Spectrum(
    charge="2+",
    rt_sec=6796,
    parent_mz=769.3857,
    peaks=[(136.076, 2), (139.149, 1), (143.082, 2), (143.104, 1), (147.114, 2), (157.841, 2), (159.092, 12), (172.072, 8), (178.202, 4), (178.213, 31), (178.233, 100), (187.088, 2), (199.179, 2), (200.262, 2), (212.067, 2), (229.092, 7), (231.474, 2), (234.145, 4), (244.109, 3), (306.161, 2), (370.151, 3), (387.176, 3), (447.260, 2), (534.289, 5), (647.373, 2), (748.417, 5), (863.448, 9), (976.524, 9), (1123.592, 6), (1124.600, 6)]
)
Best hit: NGGWFLDTLSNVSK
Reliability: 0.99
PTMs: none
Formula: C69H104N18O22
Calculated mass: 1536.7573 Da
Precursor error: -0.3 ppm
Share of listed intensity explained: 33%
Backbone bonds with an ion: 11 of 13
Neutral mass: 1536.757 Da
Assignments:
m/z 147.11: y1
m/z 159.09: immonium W
m/z 172.07: b2
m/z 212.07: b3-NH3
m/z 229.09: b3
m/z 234.15: y2
m/z 447.26: y4
m/z 534.29: y5
m/z 647.37: y6
m/z 748.42: y7
m/z 863.45: y8
m/z 976.52: y9
m/z 1123.59: y10
m/z 1124.60: y10 isotope

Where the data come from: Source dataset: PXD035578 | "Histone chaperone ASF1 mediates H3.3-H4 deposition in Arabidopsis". The sample was sourced from Arabidopsis thaliana. Sample details: strain: Col-0; method: IP-MS, 140 min gradient, Orbitrap. Proteolytic enzyme: trypsin. The peptide ions were fragmented by HCD.